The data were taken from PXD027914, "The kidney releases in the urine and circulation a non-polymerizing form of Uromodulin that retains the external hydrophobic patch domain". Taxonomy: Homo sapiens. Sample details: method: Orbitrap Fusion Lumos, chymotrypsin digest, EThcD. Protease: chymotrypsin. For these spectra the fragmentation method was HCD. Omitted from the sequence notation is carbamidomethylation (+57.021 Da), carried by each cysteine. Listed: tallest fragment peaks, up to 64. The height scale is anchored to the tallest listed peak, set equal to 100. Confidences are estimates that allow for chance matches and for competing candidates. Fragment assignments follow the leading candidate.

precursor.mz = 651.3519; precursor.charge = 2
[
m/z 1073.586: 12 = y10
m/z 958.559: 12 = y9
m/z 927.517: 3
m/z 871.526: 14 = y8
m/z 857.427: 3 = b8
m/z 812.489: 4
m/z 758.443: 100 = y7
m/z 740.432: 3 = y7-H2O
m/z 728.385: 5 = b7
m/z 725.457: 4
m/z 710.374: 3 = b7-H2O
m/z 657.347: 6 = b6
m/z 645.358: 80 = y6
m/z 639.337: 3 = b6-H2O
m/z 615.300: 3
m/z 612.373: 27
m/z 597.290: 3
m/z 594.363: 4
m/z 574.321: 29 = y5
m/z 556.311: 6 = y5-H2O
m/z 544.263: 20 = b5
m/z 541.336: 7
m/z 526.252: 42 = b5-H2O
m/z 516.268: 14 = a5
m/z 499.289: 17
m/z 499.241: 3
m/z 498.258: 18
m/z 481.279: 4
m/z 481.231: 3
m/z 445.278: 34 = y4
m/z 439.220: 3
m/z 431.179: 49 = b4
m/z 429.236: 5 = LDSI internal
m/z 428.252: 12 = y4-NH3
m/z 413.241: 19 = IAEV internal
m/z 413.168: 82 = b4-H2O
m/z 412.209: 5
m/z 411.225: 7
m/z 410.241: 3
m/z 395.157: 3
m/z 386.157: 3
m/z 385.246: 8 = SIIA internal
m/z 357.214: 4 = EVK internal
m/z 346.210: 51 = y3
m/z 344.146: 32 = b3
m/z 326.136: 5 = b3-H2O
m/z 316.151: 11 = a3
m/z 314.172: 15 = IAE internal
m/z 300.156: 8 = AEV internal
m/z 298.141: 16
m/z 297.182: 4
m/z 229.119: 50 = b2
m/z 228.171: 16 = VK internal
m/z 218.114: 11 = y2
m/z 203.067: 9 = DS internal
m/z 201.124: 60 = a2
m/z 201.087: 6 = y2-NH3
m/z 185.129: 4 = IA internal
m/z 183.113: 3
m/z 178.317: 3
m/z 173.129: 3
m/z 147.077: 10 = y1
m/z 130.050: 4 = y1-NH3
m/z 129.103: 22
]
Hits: {"DLDSIIAEVKAQ": "99%"}
Molecular formula: C56H96N14O21; Calculated monoisotopic mass: 1300.6874 Da; Precursor mass error: +1.4 ppm; Intensity explained: 83%; Backbone bonds with an ion: 10 of 11; Measured neutral mass: 1300.689 Da